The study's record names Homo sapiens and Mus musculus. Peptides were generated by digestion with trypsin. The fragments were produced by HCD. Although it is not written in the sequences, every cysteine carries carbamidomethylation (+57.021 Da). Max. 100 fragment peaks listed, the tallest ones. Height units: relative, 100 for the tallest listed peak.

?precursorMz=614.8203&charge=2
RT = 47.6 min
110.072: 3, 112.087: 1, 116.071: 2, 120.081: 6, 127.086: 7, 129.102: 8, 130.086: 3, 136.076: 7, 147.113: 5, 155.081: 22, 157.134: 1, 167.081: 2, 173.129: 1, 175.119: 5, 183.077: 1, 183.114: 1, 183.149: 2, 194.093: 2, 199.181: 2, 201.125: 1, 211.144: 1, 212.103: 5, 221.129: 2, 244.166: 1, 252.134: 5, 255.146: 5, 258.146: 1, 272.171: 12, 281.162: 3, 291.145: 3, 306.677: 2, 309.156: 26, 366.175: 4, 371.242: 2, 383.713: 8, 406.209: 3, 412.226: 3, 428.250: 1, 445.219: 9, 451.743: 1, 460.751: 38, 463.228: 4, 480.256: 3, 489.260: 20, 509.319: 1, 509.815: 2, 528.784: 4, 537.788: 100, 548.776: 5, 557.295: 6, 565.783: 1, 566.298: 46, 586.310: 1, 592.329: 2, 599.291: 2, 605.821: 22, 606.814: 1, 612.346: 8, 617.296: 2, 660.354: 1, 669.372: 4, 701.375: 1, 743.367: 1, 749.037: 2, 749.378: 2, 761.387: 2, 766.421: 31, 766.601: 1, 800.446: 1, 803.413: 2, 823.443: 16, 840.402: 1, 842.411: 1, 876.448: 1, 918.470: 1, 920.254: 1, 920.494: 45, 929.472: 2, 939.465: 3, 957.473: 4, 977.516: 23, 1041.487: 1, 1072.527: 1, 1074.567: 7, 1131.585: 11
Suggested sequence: PGPGPGPGPGSVPR 0.90
Mods: none
Calculated monoisotopic mass: 1227.6360 Da
Precursor mass error: -8.1 ppm
Intensity explained: 84%
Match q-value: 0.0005
Taxon: Mus musculus
Precursor neutral mass: 1227.626 Da
Termini: one end was not made by the enzyme
Residues the ladder does not order: P9-S11
Annotation:
| m/z | ion |
|---|---|
| 175.119 | y1 |
| 272.171 | y2 |
| 371.242 | y3 |
| 612.346 | y6 |
| 669.372 | y7 |
| 766.421 | y8 |
| 383.713 | y8++ |
| 823.443 | y9 |
| 412.226 | y9++ |
| 920.494 | y10 |
| 460.751 | y10++ |
| 977.516 | y11 |
| 489.260 | y11++ |
| 1074.567 | y12 |
| 537.788 | y12++ |
| 1131.585 | y13 |
| 566.298 | y13++ |
| 155.081 | b2 |
| 252.134 | b3 |
| 309.156 | b4 |
| 406.209 | b5 |
| 463.228 | b6 |
| 957.473 | b12 |
| 255.146 | y2-NH3 |
| 451.743 | y10-H2O++ |
| 480.256 | y11-H2O++ |
| 528.784 | y12-H2O++ |
| 557.295 | y13-H2O++ |
| 291.145 | b4-H2O |
| 445.219 | b6-H2O |
| 599.291 | b8-H2O |
| 840.402 | b11-H2O |
| 939.465 | b12-H2O |
| 127.086 | a2 |
| 281.162 | a4 |
| 605.821 | precursor-H2O++ |
| 212.103 | internal GPG |
| 112.087 | Imm-R-NH3 |